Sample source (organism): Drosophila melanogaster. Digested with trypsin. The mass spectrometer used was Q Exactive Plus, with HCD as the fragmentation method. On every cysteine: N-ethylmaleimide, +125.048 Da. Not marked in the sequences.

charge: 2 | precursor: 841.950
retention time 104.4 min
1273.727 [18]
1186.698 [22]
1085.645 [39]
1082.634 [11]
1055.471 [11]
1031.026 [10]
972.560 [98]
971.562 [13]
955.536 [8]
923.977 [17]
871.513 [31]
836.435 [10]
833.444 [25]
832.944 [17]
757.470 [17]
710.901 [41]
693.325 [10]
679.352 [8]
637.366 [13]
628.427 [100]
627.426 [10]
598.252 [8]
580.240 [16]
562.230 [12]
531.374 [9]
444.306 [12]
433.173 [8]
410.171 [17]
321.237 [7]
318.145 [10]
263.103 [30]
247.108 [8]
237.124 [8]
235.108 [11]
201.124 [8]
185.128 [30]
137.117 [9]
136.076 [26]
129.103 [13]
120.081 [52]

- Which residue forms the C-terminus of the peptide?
  Arginine (R).

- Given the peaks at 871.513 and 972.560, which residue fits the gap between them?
  The difference is 101.047, which corresponds to threonine (T), residue mass 101.048.

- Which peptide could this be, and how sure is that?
  FDFSTITNEPPLK[Label:13C(6)15N(2)]R[Label:13C(6)15N(4)]
Confidence: 99%

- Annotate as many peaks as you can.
    120.081 F immonium
  185.128 y1
  235.108 a2
  263.103 b2
  321.237 y2
  410.171 b3
  444.306 int PPLK[Label:13C(6)15N(2)]
  531.374 y4
  580.240 b5-H2O
  598.252 b5
  628.427 y5
  637.366 y11^2+
  693.325 b6-H2O
  710.901 y12^2+
  757.470 y6
  832.944 precursor-H2O^2+
  833.444 precursor-H2O^2+ 13C
  871.513 y7
  955.536 y8-NH3
  972.560 y8
  1055.471 b9
  1085.645 y9
  1186.698 y10
  1273.727 y11